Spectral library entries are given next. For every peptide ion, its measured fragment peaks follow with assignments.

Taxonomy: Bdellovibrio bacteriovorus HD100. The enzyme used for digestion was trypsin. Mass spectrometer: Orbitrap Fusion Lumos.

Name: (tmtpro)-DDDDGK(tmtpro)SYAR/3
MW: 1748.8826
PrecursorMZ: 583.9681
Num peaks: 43
175.12 14 y1
226.82 100
243.38 11
244.57 8
305.21 14 tag ion
401.39 8
420.24 11 b1
433.51 8
445.61 10
451.32 45
462.95 9
493.29 45 y6++
498.16 8
506.91 9
535.27 13 b2
550.39 19
550.80 22 y7++
556.05 8
608.32 10 y8++
608.82 11 y8++ isotope
639.31 10
650.30 10 b3
651.44 8
662.34 10 b7-H2O++
665.83 12 y9++
671.34 19 b7++
765.32 19 b4
786.37 16
789.38 25
794.88 48
795.38 85
797.39 23
797.89 60
798.39 68
824.44 23
829.47 9
830.46 11
892.68 9
1411.60 15
1427.61 32
1438.62 11
1439.65 32
1767.00 13
Certainty: almost certain, 99%

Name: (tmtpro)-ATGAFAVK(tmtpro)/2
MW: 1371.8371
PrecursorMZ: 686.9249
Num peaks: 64
207.43 3
226.81 4
226.82 40
230.17 46
232.18 7
233.18 9
305.21 35 tag ion
323.23 4
348.26 20 a1
356.07 3
359.03 4
361.02 4
376.25 62 b1
388.29 13
433.27 4
448.22 7
449.30 3 a2
451.32 100 y1
477.07 3
477.30 27 b2
534.32 21 b3
550.39 52 y2
564.33 4
572.34 4
577.36 22 a4
605.36 45 b4
621.42 52 y3
646.90 7
664.91 5
665.40 4
677.92 16 precursor-H2O++
709.44 5
724.43 17 a5
735.44 5
745.42 5
752.42 68 b5
768.49 38 y4
795.47 8 a6
802.93 4
822.46 5
823.46 98 b6
837.47 4
839.53 9 y5
894.53 10 a7
896.55 28 y6
922.53 72 b7
940.54 6
997.60 39 y7
1068.64 25
1140.67 7
1141.68 11
1143.68 20
1169.69 4
1193.70 5
1195.70 7
1197.69 5
1198.71 5
1199.71 6
1210.72 9
1211.71 90
1213.70 83
1214.71 88
1217.72 84
1242.70 5
Certainty: almost certain, 99%

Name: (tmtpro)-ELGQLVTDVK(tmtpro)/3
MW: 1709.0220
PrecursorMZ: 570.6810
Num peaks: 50
120.08 40
201.12 4
202.08 4
226.82 7
228.13 3
230.08 10
230.17 5
233.16 4
233.18 3
298.14 2
302.68 1
305.21 6 tag ion
326.13 2
343.16 6
362.24 9
388.29 4
411.22 2
434.26 3 b1
450.32 1
451.32 100 y1
461.30 1
497.30 5
525.30 19
547.34 4 b2
550.39 5 y2
564.40 22
573.29 2
626.35 9
627.35 9
654.34 69
655.34 74
679.43 10
732.42 19 b4
766.46 6 y4
773.41 11
774.42 18
776.44 4
777.45 4
793.47 10
794.48 14
801.41 38
802.41 64
805.44 2
845.50 7 b5
887.50 2
914.49 3
915.50 7
1030.54 1
1144.57 4
1145.57 6
Certainty: almost certain, 99%